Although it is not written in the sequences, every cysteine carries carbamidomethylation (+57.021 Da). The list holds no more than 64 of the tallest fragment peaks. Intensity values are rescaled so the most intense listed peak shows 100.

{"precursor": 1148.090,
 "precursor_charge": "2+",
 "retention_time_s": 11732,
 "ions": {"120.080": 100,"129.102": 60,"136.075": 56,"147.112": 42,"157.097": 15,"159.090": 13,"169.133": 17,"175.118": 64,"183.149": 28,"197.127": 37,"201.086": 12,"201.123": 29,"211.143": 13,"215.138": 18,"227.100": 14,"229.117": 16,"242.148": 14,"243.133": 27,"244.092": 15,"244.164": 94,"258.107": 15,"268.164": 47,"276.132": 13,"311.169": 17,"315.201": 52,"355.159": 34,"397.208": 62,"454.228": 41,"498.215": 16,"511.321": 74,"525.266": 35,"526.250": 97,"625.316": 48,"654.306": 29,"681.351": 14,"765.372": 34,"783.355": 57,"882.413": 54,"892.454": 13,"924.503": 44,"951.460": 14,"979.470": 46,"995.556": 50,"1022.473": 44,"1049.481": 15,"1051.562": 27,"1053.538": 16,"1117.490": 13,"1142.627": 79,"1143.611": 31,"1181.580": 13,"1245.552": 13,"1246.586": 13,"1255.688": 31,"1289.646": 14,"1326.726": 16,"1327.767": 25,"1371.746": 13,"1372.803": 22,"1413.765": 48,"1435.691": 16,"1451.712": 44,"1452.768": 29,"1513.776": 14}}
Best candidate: [Carbamyl]-DVPVAEEVSALFAGELNPVAPK (99%)
Modified residues: carbamylation on the N-terminus
Formula: C103H163N25O34
Calculated mass: 2294.1794 Da
Share of listed intensity explained: 68%
Source protein: AP-3 complex subunit delta-1 (AP3D1, O14617)
Taxon: Homo sapiens
Residues the ladder does not order: D1-V2, G14-N17, P18-V19
Fragment matches:
| m/z | ion |
|---|---|
| 120.080 | immonium F |
| 129.102 | y1-H2O+ |
| 147.112 | y1+ |
| 169.133 | internal VP-CO |
| 197.127 | internal VP |
| 201.086 | internal AE |
| 201.123 | internal EV-CO |
| 215.138 | internal EL-CO |
| 229.117 | internal EV |
| 243.133 | internal EL |
| 244.164 | y2+ |
| 258.107 | b2+ |
| 268.164 | internal PVA |
| 276.132 | internal FAG |
| 311.169 | internal NPV |
| 315.201 | y3+ |
| 355.159 | b3+ |
| 397.208 | internal PVAE |
| 454.228 | b4+ |
| 511.321 | y5+ |
| 525.266 | b5+ |
| 526.250 | internal PVAEE |
| 625.316 | internal PVAEEV |
| 654.306 | b6+ |
| 783.355 | b7+ |
| 882.413 | b8+ |
| 924.503 | y9+ |
| 995.556 | y10+ |
| 1022.473 | b10-H2O+ |
| 1142.627 | y11+ |
| 1255.688 | y12+ |
| 1326.726 | y13+ |
| 1413.765 | y14+ |

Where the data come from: Organism: Homo sapiens. Proteins were subjected to digestion with trypsin. The peptide ions were fragmented by HCD.